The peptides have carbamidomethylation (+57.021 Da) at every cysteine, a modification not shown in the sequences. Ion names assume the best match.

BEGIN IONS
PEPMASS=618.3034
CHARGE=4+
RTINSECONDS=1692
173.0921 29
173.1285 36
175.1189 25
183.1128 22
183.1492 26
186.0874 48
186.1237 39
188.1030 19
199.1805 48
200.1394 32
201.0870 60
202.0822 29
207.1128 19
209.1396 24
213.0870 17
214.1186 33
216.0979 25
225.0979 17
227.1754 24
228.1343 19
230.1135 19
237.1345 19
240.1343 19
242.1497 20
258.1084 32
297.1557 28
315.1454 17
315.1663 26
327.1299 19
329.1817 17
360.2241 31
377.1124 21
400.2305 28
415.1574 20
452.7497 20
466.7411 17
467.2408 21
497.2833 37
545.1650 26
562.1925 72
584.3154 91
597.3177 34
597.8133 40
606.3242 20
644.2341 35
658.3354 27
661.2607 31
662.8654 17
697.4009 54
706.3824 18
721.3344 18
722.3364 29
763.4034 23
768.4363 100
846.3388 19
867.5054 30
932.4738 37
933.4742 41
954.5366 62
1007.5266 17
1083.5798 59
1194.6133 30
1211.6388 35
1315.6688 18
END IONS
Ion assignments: 360.22 is y_3, 497.28 is y_4, 584.32 is y_5, 697.40 is y_6, 768.44 is y_7, 867.51 is y_8, 954.54 is y_9, 1083.58 is y_10, 1211.64 is y_11, 606.32 is y_11(2+), 662.87 is y_12(2+), 706.38 is y_13(2+), 763.40 is y_14(2+), 186.09 is b_2, 415.16 is b_4, 562.19 is b_5, 661.26 is b_6, 846.34 is b_8, 1194.61 is y_11-NH3, 597.32 is y_11-H2O(2+), 597.81 is y_11-NH3(2+), 545.17 is b_5-NH3, 644.23 is b_6-NH3, 186.12 is int(NV-CO), 202.08 is int(NS), 214.12 is int(NV), 225.10 is int(SH), 230.11 is int(QE-CO), 242.15 is int(IQ), 258.11 is int(QE), 297.16 is int(NSI-H2O), 315.17 is int(NSI), 329.18 is int(SIQ), 377.11 is int(DNM(+15.99))
First choice: ANDNM(+15.99)VANVNSIQESVALSHNVK (0.99)
Formula: C101H168N32O38S
Precursor mass error: -3.0 ppm
Backbone bonds with an ion: 17 of 22
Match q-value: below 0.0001
Source protein: Methyl-accepting chemotaxis protein (VSAL_II0170, B6EQF2)
Species: Aliivibrio salmonicida
Measured neutral mass: 2469.184 Da
Order taken from the database: A1-N2, D3-N4, A7-N8, N21-K23

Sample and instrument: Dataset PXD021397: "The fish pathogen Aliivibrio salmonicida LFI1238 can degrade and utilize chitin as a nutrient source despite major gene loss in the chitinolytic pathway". The specimen is from Aliivibrio salmonicida LFI1238. Experimental condition: strain: LFI1238; medium: minimal medium with 1% beta-chitin as sole carbon source; time: mid-exponential phase. Proteins were digested with trypsin. Instrument used: Q Exactive. Fragmentation used: HCD.